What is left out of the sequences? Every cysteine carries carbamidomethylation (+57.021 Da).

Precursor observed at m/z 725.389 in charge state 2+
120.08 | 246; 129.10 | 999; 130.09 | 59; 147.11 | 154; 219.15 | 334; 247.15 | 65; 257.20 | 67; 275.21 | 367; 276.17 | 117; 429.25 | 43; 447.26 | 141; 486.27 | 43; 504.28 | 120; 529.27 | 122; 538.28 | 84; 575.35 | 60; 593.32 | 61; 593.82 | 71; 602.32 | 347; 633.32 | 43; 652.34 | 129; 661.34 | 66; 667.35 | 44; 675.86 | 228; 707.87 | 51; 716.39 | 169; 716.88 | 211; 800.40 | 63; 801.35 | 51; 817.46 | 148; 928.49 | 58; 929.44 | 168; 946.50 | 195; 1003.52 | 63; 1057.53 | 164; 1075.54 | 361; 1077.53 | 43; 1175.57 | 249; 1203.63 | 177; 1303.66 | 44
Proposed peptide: VFKEENQKGDKK, probability 99%
Modifications: none | Chemical formula: C63H104N18O21 | Share of listed intensity explained: 92% | Cleavages seen: 9 of 11 | Protein: Bcl-2-associated transcription factor 1 (BCLAF1, Q9NYF8) | Position in protein: 674-685 | Neutral mass: 1448.763 Da
Peak annotations:
120.08 immonium F
129.10 y(1)-H2O
130.09 y(1)-NH3
147.11 y(1)
219.15 a(2)
247.15 b(2)
257.20 y(2)-H2O
275.21 y(2)
276.17 FK internal
429.25 y(4)-H2O
447.26 y(4)
486.27 b(4)-H2O
504.28 b(4)
529.27 y(9)-H2O++
538.28 y(9)++
575.35 y(5)
593.32 y(10)-H2O++
593.82 y(10)-H2O++ 13C
602.32 y(10)++
633.32 b(5)
652.34 b(11)++
675.86 y(11)++
716.39 parent-H2O++
716.88 parent-NH3++
817.46 y(7)
928.49 y(8)-H2O
946.50 y(8)
1003.52 b(8)
1057.53 y(9)-H2O
1075.54 y(9)
1175.57 b(10)
1203.63 y(10)
1303.66 b(11)

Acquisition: Organism(s): Homo sapiens. Recorded for this sample: material: cell line; strain: IOSE397. The peptides result from digestion with trypsin. How were the ions fragmented? By HCD.